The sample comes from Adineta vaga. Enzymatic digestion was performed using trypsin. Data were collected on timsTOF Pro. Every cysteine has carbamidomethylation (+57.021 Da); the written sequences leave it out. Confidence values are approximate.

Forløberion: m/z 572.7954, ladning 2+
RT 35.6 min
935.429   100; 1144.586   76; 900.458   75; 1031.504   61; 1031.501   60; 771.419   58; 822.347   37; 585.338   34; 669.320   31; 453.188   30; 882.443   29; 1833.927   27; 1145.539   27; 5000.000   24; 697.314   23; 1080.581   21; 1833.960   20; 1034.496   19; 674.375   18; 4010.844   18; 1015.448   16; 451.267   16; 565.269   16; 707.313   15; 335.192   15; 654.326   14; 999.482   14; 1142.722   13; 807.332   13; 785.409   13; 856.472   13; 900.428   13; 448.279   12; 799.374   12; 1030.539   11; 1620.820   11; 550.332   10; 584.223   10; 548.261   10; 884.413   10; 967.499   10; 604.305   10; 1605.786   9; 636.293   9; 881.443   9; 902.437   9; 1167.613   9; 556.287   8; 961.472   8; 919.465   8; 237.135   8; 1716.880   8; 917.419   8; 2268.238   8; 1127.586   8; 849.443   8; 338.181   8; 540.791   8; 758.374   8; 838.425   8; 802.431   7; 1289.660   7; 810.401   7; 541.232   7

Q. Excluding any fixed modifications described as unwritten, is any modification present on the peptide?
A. No modification to report.

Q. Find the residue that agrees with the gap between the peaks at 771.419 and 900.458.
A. A difference of 129.039 is observed; it matches glutamate (E), residue mass 129.043.

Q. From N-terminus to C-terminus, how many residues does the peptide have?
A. Length: 9 residues.

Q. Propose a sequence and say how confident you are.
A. IMEWHISTK (0.99)

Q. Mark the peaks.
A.
335.192: y3+
338.181: int(HIS)
448.279: y4+
453.188: int(EWH)
585.338: y5+
669.320: a5+
697.314: b5+
771.419: y6+
810.401: b6+
882.443: y7-H2O+
900.458: y7+
1031.501: y8+
1144.586: precursor+

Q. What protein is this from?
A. Dynein axonemal heavy chain 7 (EDS130_LOCUS5955, A0A813U8H9, Adineta ricciae), residues 2137 to 2145 (shared; other genes: 12).